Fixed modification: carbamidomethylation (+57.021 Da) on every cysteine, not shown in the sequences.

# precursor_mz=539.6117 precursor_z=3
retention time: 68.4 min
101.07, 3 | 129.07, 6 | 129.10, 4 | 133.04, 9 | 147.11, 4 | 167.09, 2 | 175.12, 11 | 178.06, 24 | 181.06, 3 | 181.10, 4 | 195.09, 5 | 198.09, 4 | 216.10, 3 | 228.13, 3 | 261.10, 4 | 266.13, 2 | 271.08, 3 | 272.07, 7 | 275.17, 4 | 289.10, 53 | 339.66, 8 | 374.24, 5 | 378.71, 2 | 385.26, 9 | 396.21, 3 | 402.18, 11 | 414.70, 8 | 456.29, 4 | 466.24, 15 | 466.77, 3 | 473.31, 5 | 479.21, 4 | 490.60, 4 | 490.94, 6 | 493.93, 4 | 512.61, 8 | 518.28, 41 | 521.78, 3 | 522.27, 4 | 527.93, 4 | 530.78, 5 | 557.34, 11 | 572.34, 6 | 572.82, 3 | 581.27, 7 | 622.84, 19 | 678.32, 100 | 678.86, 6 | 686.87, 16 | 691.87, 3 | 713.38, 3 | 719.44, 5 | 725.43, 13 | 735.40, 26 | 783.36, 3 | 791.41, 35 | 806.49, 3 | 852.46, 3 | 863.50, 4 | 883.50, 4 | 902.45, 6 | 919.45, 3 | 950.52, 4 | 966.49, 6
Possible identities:
1) M[Oxidation]PQTFRDPATAPLR (prob. 99%)
Molecular formula: C70H113N21O21S
Calculated monoisotopic mass: 1615.8141 Da
Error: -0.5 ppm
Matched intensity: 29%
Bonds covered: 8 of 13
Protein's organism: Homo sapiens
Precursor neutral mass: 1615.813 Da
Stretches of unproven order: T4-D7, P8-A9, P12-L13
Identified fragments: {"immonium Q": 101.07, "y1": 175.12, "b2-64": 181.10, "y3": 385.26, "y4": 456.29, "y13^3": 490.60, "y13^3 iso1": 490.94, "precursor-64^3": 518.28, "y5": 557.34, "b10^2": 581.27, "y11^2": 622.84, "y12^2": 686.87, "y7": 725.43, "y13^2": 735.40}

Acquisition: Material from Homo sapiens was analysed. For digestion, trypsin was used. Spectra were acquired by HCD fragmentation.